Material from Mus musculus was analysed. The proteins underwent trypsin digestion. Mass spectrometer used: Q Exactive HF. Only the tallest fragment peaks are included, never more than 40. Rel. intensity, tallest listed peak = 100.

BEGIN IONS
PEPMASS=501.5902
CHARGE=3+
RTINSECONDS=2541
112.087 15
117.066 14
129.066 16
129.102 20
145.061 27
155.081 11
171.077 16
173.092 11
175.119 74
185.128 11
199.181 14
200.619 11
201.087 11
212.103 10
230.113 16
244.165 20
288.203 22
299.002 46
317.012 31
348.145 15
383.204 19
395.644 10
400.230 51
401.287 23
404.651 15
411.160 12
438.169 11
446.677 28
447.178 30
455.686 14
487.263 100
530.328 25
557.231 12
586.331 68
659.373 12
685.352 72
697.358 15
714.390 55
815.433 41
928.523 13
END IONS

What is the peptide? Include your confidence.
GSGSSAQITQVSPQR
Match confidence: 99%

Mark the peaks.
{"y1": 175.119, "y3": 400.230, "y3^2": 200.619, "y4": 487.263, "y5": 586.331, "y6": 714.390, "y7": 815.433, "y8": 928.523, "b2": 145.061, "y3-17": 383.204, "y6-17": 697.358, "b7-18": 557.231, "a2": 117.066, "int TQ-18": 212.103, "int TQ": 230.113, "imm. R-17": 112.087}

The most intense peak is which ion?
Peak m/z 487.263 -> y4: the last 4 residues (SPQR), charge 1+.